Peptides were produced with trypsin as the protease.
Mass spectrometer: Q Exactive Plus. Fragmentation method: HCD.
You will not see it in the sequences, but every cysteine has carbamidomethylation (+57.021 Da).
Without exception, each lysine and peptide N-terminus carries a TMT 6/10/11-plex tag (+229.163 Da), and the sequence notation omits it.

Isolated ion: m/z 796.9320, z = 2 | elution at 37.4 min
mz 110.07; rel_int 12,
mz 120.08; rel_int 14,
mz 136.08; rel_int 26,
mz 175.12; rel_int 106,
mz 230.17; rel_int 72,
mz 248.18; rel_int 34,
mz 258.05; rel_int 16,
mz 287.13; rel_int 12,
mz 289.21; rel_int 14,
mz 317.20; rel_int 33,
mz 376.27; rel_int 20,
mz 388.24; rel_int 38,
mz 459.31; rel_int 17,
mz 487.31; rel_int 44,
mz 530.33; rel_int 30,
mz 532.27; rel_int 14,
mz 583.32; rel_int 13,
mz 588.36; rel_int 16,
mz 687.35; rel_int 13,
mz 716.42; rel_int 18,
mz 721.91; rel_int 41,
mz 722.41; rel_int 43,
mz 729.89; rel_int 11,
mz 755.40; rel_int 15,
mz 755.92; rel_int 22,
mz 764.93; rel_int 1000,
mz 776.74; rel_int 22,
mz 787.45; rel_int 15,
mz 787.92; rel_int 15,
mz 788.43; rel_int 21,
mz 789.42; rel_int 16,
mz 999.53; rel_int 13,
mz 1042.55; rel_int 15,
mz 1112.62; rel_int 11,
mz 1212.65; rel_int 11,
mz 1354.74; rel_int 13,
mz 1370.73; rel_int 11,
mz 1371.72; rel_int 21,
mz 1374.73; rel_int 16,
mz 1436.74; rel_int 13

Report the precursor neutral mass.
Result 1591.849 Da; calc: (m/z − 1.00728) × 2.

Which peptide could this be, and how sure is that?
SAVTQAM(ox)ELLER
ID confidence: secure, 99%

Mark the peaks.
y1 at 175.12, y4 at 530.33, b1 at 317.20, b2 at 388.24, b3 at 487.31, b4 at 588.36, b5 at 716.42, b6 at 787.45, y2-17 at 287.13, y9-64 at 1042.55, y11-64 at 1212.65, b8-64 at 999.53, b9-64 at 1112.62, b11-64 at 1354.74, a1 at 289.21, a3 at 459.31, p-64^2+ at 764.93, p-18^2+ at 787.92, whole tag at 230.17, p-18^2+ iso1 at 788.43

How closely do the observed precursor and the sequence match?
Taking 796.9294 as the calculated m/z, the error equals +3.3 ppm.

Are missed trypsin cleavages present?
Count: 0.

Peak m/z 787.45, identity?
The ion at m/z 787.45 is b6, corresponding to the first 6 residues (SAVTQA), charge 1+.

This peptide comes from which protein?
Amino acid ABC transporter ATP-binding protein (DQK91_12570, A0A6P1ZG54), residues 114 to 125.